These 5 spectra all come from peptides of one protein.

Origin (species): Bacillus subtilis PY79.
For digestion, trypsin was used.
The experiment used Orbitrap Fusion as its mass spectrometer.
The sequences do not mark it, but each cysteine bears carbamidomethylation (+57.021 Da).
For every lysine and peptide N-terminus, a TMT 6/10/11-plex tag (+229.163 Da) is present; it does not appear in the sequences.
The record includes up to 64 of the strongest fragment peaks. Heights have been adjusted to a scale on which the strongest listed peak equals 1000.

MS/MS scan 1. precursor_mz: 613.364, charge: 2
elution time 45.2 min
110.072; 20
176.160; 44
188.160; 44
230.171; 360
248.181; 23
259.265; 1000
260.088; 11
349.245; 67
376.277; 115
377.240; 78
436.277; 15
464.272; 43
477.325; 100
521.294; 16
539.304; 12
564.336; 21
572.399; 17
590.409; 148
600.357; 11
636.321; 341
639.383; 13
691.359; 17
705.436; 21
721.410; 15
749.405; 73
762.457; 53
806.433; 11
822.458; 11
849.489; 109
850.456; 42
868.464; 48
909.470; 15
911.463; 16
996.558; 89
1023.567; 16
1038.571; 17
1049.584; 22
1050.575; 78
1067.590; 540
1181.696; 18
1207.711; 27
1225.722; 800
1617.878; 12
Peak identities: y1 +K at 376.28, y2 +T at 477.33, y3 +I at 590.41, y4 +D at 705.44, y5 +G at 762.46, y6 +S at 849.49, b1 +F at 377.24, b2 +S at 464.27, b3 +G at 521.29, b4 +D at 636.32, b5 +I at 749.41, b6 +T at 850.46, y3-H2O at 572.40, a1 at 349.25, a2 at 436.28, a5 at 721.41, a6 at 822.46, precursor at 1225.72, SGD internal at 260.09, intact tag at 230.17
Rank 1: FSGDITK (confidence 99%)

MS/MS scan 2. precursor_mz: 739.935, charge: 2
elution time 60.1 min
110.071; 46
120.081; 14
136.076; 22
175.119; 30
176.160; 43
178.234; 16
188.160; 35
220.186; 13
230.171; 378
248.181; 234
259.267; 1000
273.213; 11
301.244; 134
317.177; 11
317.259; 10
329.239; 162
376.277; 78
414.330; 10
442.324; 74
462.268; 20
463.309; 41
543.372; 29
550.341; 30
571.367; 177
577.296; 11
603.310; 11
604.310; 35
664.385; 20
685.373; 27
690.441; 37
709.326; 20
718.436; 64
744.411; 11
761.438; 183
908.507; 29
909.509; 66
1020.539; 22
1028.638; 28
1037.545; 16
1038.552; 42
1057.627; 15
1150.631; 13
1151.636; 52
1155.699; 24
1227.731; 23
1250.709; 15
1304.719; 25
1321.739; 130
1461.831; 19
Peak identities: y1 +K at 376.28, y2 +S at 463.31, y3 +S at 550.34, y4 +N at 664.39, y5 +P at 761.44, y6 +F at 908.51, y7 +E at 1037.55, y8 +I at 1150.63, b1 +V at 329.24, b2 +I at 442.32, b3 +E at 571.37, b4 +F at 718.44, y5-NH3 at 744.41, a1 at 301.24, a2 at 414.33, a3 at 543.37, a4 at 690.44, imm(F) at 120.08, intact tag at 230.17
Rank 1: VIEFPNSSK (confidence 99%)

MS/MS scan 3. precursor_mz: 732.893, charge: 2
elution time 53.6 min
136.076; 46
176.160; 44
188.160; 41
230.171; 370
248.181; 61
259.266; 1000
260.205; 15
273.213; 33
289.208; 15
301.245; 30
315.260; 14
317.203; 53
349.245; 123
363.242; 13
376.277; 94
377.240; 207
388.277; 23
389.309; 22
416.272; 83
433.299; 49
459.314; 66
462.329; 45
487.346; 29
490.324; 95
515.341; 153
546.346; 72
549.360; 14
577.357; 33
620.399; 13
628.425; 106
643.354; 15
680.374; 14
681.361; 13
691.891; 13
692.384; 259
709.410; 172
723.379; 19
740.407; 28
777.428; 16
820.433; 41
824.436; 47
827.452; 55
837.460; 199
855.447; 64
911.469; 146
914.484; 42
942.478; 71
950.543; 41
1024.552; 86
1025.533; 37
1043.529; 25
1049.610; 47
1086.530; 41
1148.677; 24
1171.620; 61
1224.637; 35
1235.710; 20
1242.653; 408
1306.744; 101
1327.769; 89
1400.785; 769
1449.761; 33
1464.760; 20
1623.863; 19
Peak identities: y1 +K at 376.28, b1 +F at 377.24, b2 +I at 490.32, b3 +S at 577.36, b4 +D at 692.38, b5 +Y at 855.45, b6 +S at 942.48, y2-CH4SO at 459.31, y3-CH4SO at 546.35, y4-CH4SO at 709.41, y5-CH4SO at 824.44, y6-CH4SO at 911.47, y7-CH4SO at 1024.55, a1 at 349.25, a2 at 462.33, a3 at 549.36, a5 at 827.45, a6 at 914.48, imm(Y) at 136.08, intact tag at 230.17
Rank 1: FISDYSM(+15.99)K (confidence 99%)

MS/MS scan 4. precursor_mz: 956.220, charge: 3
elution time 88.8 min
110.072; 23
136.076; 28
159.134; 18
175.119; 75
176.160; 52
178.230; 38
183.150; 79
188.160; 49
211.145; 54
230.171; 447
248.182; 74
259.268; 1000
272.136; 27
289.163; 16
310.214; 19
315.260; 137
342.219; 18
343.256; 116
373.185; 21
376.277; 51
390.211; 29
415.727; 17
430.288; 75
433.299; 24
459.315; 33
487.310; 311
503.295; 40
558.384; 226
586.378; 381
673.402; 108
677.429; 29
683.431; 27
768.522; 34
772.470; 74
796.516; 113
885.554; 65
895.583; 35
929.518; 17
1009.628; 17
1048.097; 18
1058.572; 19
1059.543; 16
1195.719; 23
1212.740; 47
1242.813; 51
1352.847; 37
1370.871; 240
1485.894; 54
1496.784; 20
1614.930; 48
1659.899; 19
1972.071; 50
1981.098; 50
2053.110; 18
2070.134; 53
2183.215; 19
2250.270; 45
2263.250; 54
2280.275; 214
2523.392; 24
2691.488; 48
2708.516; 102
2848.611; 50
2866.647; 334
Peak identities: y1 +R at 175.12, y2 +N at 289.16, y3 +T at 390.21, y4 +I at 503.30, y6 +GI at 673.40, y7 +V at 772.47, y8 +L at 885.55, y9 +K at 1242.81, y10 +Q at 1370.87, y11 +D at 1485.89, y12 +E at 1614.93, y14^2 +NE at 929.52, y15 +N at 1972.07, b1 +I at 343.26, b2 +S at 430.29, b3 +G at 487.31, b4 +V at 586.38, b5 +P at 683.43, b6 +I at 796.52, b7 +V at 895.58, b8 +N at 1009.63, b12 at 1496.78, b15^2 +QKL at 1048.10, y2-NH3 at 272.14, y3-NH3 at 373.19, y10-NH3^2 at 677.43, y18-H2O at 2263.25, a1 at 315.26, a3 at 459.32, a4 at 558.38, a6 at 768.52, precursor at 2866.65, PI-CO internal at 183.15, PI internal at 211.15, VPI internal at 310.21, intact tag at 230.17
Rank 1: ISGVPIVNNEEDQKLVGIITNR (confidence 99%)

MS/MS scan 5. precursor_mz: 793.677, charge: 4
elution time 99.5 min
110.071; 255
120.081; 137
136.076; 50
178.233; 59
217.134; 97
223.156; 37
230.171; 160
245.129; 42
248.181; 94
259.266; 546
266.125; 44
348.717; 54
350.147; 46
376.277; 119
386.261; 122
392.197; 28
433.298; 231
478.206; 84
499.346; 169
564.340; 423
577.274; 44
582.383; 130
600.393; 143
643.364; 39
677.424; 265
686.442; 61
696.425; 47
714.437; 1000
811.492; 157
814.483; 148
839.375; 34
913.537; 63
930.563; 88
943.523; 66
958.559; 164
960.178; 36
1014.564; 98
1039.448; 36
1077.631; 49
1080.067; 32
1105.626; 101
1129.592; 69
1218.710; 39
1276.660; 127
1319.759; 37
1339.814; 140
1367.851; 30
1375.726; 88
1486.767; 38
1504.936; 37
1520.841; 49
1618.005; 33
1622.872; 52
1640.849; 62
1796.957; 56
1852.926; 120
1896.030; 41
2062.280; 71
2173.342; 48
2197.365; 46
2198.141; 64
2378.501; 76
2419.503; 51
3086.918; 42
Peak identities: y1 +K at 376.28, y2 +G at 433.30, y3 +M at 564.34, y4 +L at 677.42, y5 +H at 814.48, y6 +E at 943.52, y7 +A at 1014.56, y8 +D at 1129.59, y9 +F at 1276.66, y10 +V at 1375.73, y12 +HQ at 1640.85, y14 +PD at 1852.93, b2 +GV at 386.26, b3 +I at 499.35, b4 +T at 600.39, b5 +N at 714.44, b6 +P at 811.49, b7 +F at 958.56, b8 +F at 1105.63, b9 +L at 1218.71, b10 +T at 1319.76, b14 at 1796.96, b15 +V at 1896.03, y11-NH3 at 1486.77, b4-H2O at 582.38, b5-H2O at 696.43, a5 at 686.44, a7 at 930.56, a8 at 1077.63, PF-CO internal at 217.13, PF internal at 245.13, HQ internal at 266.13, PDH internal at 350.15, PFF internal at 392.20, PDHQ internal at 478.21, PDHQV internal at 577.27, imm(H) at 110.07, imm(F) at 120.08, intact tag at 230.17
Rank 1: GVITNPFFLTPDHQVFDAEHLMGK (confidence 90%)

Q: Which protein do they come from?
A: Inosine-5'-monophosphate dehydrogenase (guaB, P21879).

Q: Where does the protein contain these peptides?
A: GVITNPFFLTPDHQVFDAEHLMGK (94-117), ISGVPIVNNEEDQKLVGIITNR (120-141), FISDYSMK (145-152), VIEFPNSSK (207-215), FSGDITK (346-352).

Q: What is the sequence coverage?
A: The coverage comes to 70 of 488 residues, or 14%.